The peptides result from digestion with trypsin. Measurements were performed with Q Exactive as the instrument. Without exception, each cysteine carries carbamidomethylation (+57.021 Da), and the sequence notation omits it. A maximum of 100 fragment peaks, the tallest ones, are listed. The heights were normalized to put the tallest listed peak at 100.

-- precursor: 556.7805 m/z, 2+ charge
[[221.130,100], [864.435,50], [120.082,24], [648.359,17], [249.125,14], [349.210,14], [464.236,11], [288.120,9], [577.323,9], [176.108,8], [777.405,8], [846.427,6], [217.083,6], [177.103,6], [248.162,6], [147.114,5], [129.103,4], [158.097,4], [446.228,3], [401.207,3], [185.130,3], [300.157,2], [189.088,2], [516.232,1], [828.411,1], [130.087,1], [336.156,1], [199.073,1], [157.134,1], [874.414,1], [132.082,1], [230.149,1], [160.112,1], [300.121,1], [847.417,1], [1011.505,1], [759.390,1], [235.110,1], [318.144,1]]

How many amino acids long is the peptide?
Number of residues: 10.

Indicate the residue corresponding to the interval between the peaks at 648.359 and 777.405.
A difference of 129.046 is observed; it matches glutamate (E), residue mass 129.043.

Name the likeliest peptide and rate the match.
TFSEALDTTK 0.99

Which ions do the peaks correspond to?
120.082 immonium F; 129.103 y1-H2O; 130.087 y1-NH3; 147.114 y1; 157.134 internal-AL-CO; 185.130 internal-AL; 189.088 internal-SE-CO; 199.073 internal-SE-H2O; 217.083 internal-SE; 221.130 a2; 230.149 y2-H2O; 235.110 internal-FS; 248.162 y2; 249.125 b2; 288.120 internal-SEA; 300.157 internal-ALD; 318.144 b3-H2O; 336.156 b3; 349.210 y3; 401.207 internal-SEAL; 446.228 y4-H2O; 464.236 y4; 577.323 y5; 648.359 y6; 759.390 y7-H2O; 777.405 y7; 846.427 y8-H2O; 847.417 y8-NH3; 864.435 y8; 1011.505 y9

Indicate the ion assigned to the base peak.
The signal at m/z 221.130 is annotated a2: the first 2 residues (TF), charge 1+, minus CO.